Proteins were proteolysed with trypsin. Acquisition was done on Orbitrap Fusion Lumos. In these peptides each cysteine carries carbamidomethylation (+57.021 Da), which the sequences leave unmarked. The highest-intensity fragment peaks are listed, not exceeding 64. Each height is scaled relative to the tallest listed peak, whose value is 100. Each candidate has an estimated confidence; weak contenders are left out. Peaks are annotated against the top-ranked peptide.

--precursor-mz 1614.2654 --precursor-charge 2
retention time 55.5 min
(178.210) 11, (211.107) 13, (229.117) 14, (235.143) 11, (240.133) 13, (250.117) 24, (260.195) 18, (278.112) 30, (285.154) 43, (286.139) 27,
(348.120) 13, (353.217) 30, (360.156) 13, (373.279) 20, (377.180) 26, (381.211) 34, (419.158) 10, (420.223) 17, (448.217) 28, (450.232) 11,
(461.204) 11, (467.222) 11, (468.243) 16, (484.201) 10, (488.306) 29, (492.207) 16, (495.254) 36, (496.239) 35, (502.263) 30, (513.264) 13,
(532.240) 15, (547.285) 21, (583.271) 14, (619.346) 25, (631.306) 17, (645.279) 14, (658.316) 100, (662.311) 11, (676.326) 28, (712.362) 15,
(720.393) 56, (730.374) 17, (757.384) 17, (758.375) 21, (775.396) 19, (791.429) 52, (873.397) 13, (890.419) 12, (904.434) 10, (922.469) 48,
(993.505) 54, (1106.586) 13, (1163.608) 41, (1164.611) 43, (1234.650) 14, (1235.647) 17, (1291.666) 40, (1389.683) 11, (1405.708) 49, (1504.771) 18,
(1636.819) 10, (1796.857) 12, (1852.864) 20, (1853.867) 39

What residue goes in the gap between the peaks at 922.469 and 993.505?
A gap of 71.036 fits alanine (A), residue mass 71.037.

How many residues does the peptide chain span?
31 residues long.

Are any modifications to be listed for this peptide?
No, none.

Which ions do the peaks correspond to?
* 260.195 = y2 +IK
* 373.279 = y3 +L
* 488.306 = y4 +D
* 619.346 = y5 +M
* 720.393 = y6 +T
* 791.429 = y7 +A
* 922.469 = y8 +M
* 993.505 = y9 +A
* 1106.586 = y10 +L
* 1163.608 = y11 +G
* 1234.650 = y12 +A
* 1291.666 = y13 +G
* 1405.708 = y14 +N
* 1504.771 = y15 +V
* 1852.864 = y18 +GCM
* 229.117 = b2 +EV
* 286.139 = b3 +G
* 513.264 = b5 +LN
* 676.326 = b6 +Y
* 775.396 = b7 +V
* 890.419 = b8 +D
* 211.107 = b2-H2O
* 381.211 = b4-H2O
* 495.254 = b5-H2O
* 496.239 = b5-NH3
* 658.316 = b6-H2O
* 757.384 = b7-H2O
* 758.375 = b7-NH3
* 873.397 = b8-NH3
* 250.117 = NY-CO internal
* 278.112 = NY internal
* 285.154 = GLN internal
* 348.120 = TMD internal
* 360.156 = MDL internal
* 377.180 = NYV internal
* 419.158 = ATMD internal
* 448.217 = GLNY internal
* 461.204 = TMDL internal
* 492.207 = NYVD internal
* 1164.611 = y11 isotope
* 1235.647 = y12 isotope
* 1853.867 = y18 isotope

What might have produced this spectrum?
EVGLNYVDLDGTVGCMVNGAGLAMATMDLIK - near certain, 99%

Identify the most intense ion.
m/z 658.316 is identified as b6-H2O, representing the first 6 residues (EVGLNY), charge 1+ after loss of water.